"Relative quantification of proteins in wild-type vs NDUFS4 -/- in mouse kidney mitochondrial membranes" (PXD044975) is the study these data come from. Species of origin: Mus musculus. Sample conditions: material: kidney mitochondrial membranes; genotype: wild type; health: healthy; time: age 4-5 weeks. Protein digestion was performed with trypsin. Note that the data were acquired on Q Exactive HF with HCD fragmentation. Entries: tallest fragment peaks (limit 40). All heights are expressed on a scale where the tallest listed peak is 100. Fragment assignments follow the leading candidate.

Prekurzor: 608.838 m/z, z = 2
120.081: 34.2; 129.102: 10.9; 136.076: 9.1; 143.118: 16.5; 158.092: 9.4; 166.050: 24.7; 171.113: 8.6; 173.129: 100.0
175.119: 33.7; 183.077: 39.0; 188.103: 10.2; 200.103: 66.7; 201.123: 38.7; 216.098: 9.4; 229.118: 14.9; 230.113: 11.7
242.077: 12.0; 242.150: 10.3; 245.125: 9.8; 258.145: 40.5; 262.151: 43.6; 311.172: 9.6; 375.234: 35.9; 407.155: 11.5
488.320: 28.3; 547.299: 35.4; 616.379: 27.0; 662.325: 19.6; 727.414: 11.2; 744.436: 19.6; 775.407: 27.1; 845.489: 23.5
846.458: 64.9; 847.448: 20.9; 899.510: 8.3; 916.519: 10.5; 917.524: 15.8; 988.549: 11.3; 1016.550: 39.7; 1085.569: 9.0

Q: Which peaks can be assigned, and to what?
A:
175.119  y1
262.151  y2
547.299  y4
662.325  y5
775.407  y6
1016.550  y9
201.123  b2
258.145  b3
158.092  y1-NH3
245.125  y2-NH3
173.129  a2
143.118  internal LG-CO
171.113  internal LG
229.118  internal LD
242.150  internal GLA

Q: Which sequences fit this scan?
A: SLGLALDWVSR
Certainty: secure, 99%